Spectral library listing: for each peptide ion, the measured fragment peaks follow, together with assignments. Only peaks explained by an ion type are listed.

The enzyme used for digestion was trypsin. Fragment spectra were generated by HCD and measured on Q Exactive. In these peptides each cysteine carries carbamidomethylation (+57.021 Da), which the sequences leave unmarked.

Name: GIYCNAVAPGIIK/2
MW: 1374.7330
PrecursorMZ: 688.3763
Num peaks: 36
129.102 199 y(1)-H2O
130.086 63 y(1)-NH3
133.043 94 imm(C(cam))
136.076 999 imm(Y)
143.118 278 a(2)
147.113 113 y(1)
155.081 64 internal PG
171.113 110 b(2)
186.087 28 internal NA
226.118 30 internal APG
260.197 162 y(2)
268.165 156 internal VAP
275.081 80 internal CN
285.156 36 internal NAV
296.106 47 internal YC-CO
324.101 146 internal YC
334.176 67 b(3)
339.202 62 internal AVAP
346.118 100 internal CNA
356.192 23 internal NAVA
381.249 78 internal PGII
430.302 32 y(4)
438.143 47 internal YCN
445.186 29 internal CNAV
509.181 53 internal YCNA
521.790 23 y(10)++
527.355 601 y(5)
591.222 36 b(5)-NH3
598.392 339 y(6)
662.257 31 b(6)-NH3
697.460 200 y(7)
768.497 135 y(8)
865.513 24 y(9)-NH3
882.540 184 y(9)
1042.572 99 y(10)
1205.634 29 y(11)
Reliability: very strong, 99%

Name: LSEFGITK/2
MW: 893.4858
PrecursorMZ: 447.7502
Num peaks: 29
84.045 13 imm(E-H2O)
84.081 38 imm(K-NH3)
86.097 999 imm(L/I)
102.055 38 imm(E)
120.081 45 imm(F)
129.102 51 y(1)-H2O
130.086 23 y(1)-NH3
147.113 53 y(1)
173.128 126 a(2)
183.113 23 b(2)-H2O
189.087 13 internal SE-CO
201.123 69 b(2)
215.139 17 internal IT
217.081 21 internal SE
230.149 25 y(2)-H2O
248.160 114 y(2)
312.155 14 b(3)-H2O
334.139 21 internal EFG
361.244 15 y(3)
418.265 46 y(4)
419.229 11 internal FGIT
421.171 38 internal SEFG
506.261 11 a(5)
534.256 11 b(5)
565.334 62 y(5)
676.366 16 y(6)-H2O
694.376 44 y(6)
763.396 10 y(7)-H2O
781.408 98 y(7)
Reliability: very strong, 99%

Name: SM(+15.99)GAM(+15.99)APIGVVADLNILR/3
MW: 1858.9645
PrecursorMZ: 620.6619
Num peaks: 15
175.119 484 y(1)
286.139 181 internal VAD
288.202 132 y(2)
515.329 261 y(4)
517.207 162 b(6)-CH4SO
563.196 154 b(6)-H2O
581.205 468 b(6)
628.413 596 y(5)
743.440 736 y(6)
814.477 999 y(7)
830.354 100 b(9)-H2O
848.363 311 b(9)
913.546 497 y(8)
947.429 215 b(10)
1069.636 209 y(10)
Reliability: very strong, 99%

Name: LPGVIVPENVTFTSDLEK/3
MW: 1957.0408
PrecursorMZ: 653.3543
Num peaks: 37
147.113 272 y(1)
155.081 244 internal PG
169.133 142 internal VP-CO
183.149 194 a(2)
197.128 140 internal VP
199.107 185 internal PE-CO
201.123 231 internal VT
211.144 210 b(2)
221.128 522 internal TF-CO
227.102 417 internal PE
229.118 138 internal DL
243.133 108 internal LE
249.123 216 internal TF
254.149 571 internal PGV
258.144 302 y(2)-H2O
268.165 136 b(3)
270.181 117 internal GVI
276.155 217 y(2)
304.114 191 internal TSD
310.212 112 internal IVP
339.239 425 a(4)
341.145 694 internal PEN
367.233 821 b(4)
389.239 294 y(3)
440.213 161 internal VPEN
452.323 144 a(5)
466.302 744 internal PGVIV
480.318 354 b(5)
504.264 181 y(4)
551.392 290 a(6)
579.386 999 b(6)
591.298 384 y(5)
692.344 848 y(6)
805.481 322 b(8)
839.413 854 y(7)
919.524 555 b(9)
940.459 984 y(8)
Reliability: very strong, 99%

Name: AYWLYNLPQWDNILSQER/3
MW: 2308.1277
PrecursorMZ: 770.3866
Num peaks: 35
159.092 999 imm(W)
175.119 227 y(1)
198.123 46 internal PQ-CO
200.139 58 internal NL-CO
201.124 69 internal LS
207.113 234 a(2)
211.144 49 internal LP
226.119 404 internal PQ
228.135 50 internal NL
235.108 192 b(2)
272.175 63 internal WL-CO
278.114 229 internal YN
300.171 75 internal WL
304.162 74 y(2)
329.181 47 internal LSQ
343.162 46 internal DNI
350.151 60 internal YW
391.197 187 internal LYN
421.187 291 b(3)
432.220 61 y(3)
458.224 180 internal LSQE
504.279 164 internal LYNL
519.253 555 y(4)
527.225 131 internal PQWD
534.270 78 b(4)
632.337 778 y(5)
693.343 187 y(11)++
693.843 188 y(11)++ 13C
745.423 385 y(6)
754.349 46 internal PQWDNI
841.455 52 y(7)-H2O
859.460 232 y(7)
974.490 205 y(8)
1160.569 326 y(9)
1385.684 250 y(11)
Reliability: very strong, 99%

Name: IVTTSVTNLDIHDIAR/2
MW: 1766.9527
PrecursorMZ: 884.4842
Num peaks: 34
175.119 236 y(1)
183.113 110 internal VT-H2O
185.092 255 internal TT-H2O
185.165 735 a(2)
201.123 177 internal VT
203.103 142 internal TT
213.160 668 b(2)
216.098 89 internal TN
246.156 122 y(2)
296.197 92 b(3)-H2O
314.207 192 b(3)
359.240 392 y(3)
389.203 88 internal VTTS
397.245 137 b(4)-H2O
474.268 175 y(4)
484.278 147 b(5)-H2O
502.286 53 b(5)
611.326 335 y(5)
724.410 504 y(6)
778.408 131 y(14)++
778.911 152 y(14)++ 13C
839.437 453 y(7)
952.521 282 y(8)
1066.568 322 y(9)
1167.613 929 y(10)
1168.614 999 y(10) 13C
1266.679 263 y(11)
1267.685 289 y(11) 13C
1353.710 337 y(12)
1354.716 402 y(12) 13C
1454.768 193 y(13)
1455.765 208 y(13) 13C
1555.812 282 y(14)
1556.813 413 y(14) 13C
Reliability: very strong, 99%